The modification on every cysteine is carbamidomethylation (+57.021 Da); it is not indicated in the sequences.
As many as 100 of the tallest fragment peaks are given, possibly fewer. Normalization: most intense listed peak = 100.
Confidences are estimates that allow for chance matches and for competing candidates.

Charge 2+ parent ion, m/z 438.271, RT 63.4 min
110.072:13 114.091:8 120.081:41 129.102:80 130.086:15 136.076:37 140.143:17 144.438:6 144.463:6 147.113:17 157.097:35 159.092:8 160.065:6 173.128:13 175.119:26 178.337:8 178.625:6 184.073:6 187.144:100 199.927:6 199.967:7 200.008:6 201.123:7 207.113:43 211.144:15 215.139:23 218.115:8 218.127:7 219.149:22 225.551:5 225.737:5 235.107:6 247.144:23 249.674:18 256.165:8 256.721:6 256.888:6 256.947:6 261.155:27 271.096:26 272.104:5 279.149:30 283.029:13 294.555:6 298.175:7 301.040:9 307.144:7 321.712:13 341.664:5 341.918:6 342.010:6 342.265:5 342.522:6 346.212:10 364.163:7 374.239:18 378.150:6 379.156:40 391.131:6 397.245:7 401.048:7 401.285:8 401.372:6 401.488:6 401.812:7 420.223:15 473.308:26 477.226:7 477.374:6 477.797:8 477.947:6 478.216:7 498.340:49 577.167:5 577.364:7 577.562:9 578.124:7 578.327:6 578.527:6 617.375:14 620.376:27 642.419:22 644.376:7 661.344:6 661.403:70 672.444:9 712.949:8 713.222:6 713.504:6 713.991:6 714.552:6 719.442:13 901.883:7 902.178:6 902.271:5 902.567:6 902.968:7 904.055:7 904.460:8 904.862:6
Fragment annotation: 147.113 is y1; 261.155 is y2; 374.239 is y3; 473.308 is y4; 620.376 is y5; 719.442 is y6; 157.097 is b2; 256.165 is b3; 130.086 is y1-NH3; 129.102 is a2; 346.212 is internal-VVF; 120.081 is F immonium
Candidate peptides:
1. GVVFVLNK: 99%
Mods: none; Share of listed intensity explained: 23%; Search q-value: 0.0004; From protein: Nucleolar GTP-binding protein 2 (A0A0F7SRX9); Location: 260-267; Measured neutral mass: 874.527 Da; Residues whose order the peaks leave open: G1-V2

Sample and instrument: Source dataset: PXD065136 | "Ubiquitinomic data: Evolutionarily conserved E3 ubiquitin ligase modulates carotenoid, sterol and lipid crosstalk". Sample from Phaffia rhodozyma. The sample: strain: CBS 6938; material: cells; time: 12 h culture; extract: K-ε-GG ubiquitin remnant peptide enrichment. Proteins were cut into peptides with trypsin. Fragmentation: HCD; instrument: Q Exactive HF-X.